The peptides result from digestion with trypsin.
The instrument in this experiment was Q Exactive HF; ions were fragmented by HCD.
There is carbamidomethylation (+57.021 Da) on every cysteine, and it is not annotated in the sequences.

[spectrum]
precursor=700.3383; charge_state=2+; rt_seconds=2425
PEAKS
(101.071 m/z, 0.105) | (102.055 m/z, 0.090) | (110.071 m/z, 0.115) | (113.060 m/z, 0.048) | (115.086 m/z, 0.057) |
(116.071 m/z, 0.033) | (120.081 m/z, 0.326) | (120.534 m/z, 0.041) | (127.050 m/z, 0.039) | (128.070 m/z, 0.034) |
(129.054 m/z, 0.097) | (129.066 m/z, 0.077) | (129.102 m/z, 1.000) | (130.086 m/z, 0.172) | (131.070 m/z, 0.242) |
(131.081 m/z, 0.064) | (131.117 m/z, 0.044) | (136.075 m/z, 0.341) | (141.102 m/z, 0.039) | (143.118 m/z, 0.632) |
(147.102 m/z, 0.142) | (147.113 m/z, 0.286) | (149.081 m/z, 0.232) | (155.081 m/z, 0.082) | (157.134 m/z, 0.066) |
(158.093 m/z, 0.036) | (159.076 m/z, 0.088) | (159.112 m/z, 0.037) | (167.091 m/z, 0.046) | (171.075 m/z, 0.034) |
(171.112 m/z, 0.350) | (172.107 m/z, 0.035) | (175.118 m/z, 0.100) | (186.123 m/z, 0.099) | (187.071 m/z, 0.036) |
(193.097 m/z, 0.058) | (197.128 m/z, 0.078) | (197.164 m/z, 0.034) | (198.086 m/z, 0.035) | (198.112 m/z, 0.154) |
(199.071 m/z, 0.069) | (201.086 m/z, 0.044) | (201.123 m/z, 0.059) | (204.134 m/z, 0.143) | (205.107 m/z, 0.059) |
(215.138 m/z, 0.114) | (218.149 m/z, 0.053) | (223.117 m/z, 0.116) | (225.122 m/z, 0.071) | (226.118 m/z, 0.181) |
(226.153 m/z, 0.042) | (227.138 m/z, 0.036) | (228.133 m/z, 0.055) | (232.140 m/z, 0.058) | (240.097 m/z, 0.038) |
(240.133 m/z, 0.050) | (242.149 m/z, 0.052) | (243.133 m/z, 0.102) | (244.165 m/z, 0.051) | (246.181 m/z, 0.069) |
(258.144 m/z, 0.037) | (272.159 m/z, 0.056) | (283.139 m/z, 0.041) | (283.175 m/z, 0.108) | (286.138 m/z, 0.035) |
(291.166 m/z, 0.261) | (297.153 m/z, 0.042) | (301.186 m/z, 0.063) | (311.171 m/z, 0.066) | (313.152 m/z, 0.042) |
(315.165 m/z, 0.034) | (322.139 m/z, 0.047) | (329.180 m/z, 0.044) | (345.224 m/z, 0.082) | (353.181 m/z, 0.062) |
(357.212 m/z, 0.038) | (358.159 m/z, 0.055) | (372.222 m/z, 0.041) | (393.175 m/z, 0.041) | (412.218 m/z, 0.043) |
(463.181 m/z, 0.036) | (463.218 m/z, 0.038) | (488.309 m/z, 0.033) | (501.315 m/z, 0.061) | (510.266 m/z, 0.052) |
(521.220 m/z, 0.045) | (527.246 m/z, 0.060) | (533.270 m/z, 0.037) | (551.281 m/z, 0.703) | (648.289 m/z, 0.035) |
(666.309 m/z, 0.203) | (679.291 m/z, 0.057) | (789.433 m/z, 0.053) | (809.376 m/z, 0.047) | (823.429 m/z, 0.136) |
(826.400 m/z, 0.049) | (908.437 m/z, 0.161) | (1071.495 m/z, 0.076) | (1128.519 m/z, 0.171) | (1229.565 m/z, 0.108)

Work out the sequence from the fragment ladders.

The precursor sits at m/z 700.3383 with charge 2+, so the neutral mass is 1398.662 Da.

y series, C-terminal end first, starting from the mass of water plus a proton (19.018):
y1 147.113: +128.095 = K
y2 204.134: +57.021 = G
y3 291.166: +87.032 = S
y5 551.281: +260.115 = perhaps L/I + M(+15.99), or P + Y (order unknown)
y6 666.309: +115.028 = D
y? 908.437: +242.128 = perhaps E + L/I, or K + N (order unknown)
y? 1071.495: +163.058 = Y
y? 1128.519: +57.024 = G
y? 1229.565: +101.046 = T
From the final y ion to the whole peptide (MH+): 170.10 = perhaps A + V, or G + L/I (order unknown)

Starting from a proton (1.007), the b series reads from the N-terminus:
b2 171.112: +170.105 = perhaps A + V, or G + L/I (order unknown)
b3 272.159: +101.047 = T
b4 329.180: +57.021 = G

Together the steps give (170.105 Da)TGY(242.128 Da)D(260.115 Da)SGK, with each open stretch written as its mass.

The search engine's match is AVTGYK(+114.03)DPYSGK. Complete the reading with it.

Gap 170.105 -> AV (170.106)
Gap 242.128 -> K(+114.03) (242.127)
Gap 260.115 -> PY (260.116)
Its calculated mass is 1398.667 Da, and the precursor gives 1398.662.

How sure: 0.90
Interpreted peaks: y1-H2O (129.102) | y1-NH3 (130.086) | imm Y (136.075) | a2 (143.118) | y1 (147.113) | b2 (171.112) | y2-H2O (186.123) | y2 (204.134) | VTG-H2O internal (240.133) | a3 (244.165) | VTG internal (258.144) | b3 (272.159) | y3 (291.166) | a4 (301.186) | b4-H2O (311.171) | TGY internal (322.139) | b4 (329.180) | DPYS internal (463.181) | GYK(+114.03) internal (463.218) | YK(+114.03)D internal (521.220) | y8-H2O^2 (527.246) | y5-H2O (533.270) | y5 (551.281) | y6 (666.309) | y7 (908.437) | y8 (1071.495) | y9 (1128.519) | y10 (1229.565)